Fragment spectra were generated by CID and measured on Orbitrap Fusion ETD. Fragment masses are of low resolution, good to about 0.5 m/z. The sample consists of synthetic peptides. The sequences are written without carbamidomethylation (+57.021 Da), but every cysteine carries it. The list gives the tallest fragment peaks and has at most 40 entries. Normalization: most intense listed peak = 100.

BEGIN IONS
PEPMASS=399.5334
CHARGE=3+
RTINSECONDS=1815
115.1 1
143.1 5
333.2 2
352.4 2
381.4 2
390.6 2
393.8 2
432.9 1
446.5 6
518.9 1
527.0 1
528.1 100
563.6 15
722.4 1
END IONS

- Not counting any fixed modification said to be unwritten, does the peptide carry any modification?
  None.

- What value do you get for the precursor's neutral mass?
  1195.578 Da, i.e. (m/z − 1.00728) × 3.

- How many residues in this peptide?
  Residue count: 9.

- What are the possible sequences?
  AAYSWREWK
Probability: 98%

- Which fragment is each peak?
  143.1 is b2 | 333.2 is y2 | 446.5 is y6(2+) | 528.1 is y7(2+) | 563.6 is y8(2+)

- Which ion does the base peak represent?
  The peak at m/z 528.1 is the ion y7(2+), which here means the last 7 residues (YSWREWK), charge 2+.

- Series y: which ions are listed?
  y2, y6, y7 and y8.

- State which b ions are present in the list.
  b2.